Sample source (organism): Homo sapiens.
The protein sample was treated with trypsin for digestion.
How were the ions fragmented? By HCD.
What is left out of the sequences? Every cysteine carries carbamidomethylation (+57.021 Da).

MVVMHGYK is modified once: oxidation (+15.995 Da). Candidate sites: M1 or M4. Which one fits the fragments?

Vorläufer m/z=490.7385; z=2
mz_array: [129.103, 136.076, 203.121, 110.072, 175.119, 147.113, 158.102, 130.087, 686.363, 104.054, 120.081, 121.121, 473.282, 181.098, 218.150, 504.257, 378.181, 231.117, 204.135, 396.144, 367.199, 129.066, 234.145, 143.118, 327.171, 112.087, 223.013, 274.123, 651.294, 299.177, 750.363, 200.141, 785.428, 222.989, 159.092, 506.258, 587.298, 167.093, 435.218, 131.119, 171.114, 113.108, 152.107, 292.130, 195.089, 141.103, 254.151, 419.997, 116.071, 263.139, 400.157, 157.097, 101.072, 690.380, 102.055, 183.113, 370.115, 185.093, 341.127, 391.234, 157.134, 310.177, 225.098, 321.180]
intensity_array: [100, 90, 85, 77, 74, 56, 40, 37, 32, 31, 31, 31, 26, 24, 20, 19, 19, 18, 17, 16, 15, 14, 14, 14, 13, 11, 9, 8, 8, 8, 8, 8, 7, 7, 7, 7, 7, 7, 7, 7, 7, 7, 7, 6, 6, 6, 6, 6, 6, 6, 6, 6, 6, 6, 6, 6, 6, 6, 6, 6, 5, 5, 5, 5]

Ion evidence (b2+ at 231.117, y5+ at 651.294 and y6+ at 750.363) fits M4, not M1. The modification resides on M4; written in full, MVVM[+15.9949]HGYK.

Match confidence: secure, 99%
Annotated peaks:
mz,ion
129.10,y1-H2O+
136.08,immonium Y
203.12,a2+
110.07,immonium H
147.11,y1+
130.09,y1-NH3+
686.36,y6-CH4SO+
104.05,immonium M
504.26,y4+
231.12,b2+
367.20,y3+
651.29,y5+
750.36,y6+
785.43,y7-CH4SO+
587.30,y5-CH4SO+
310.18,y2+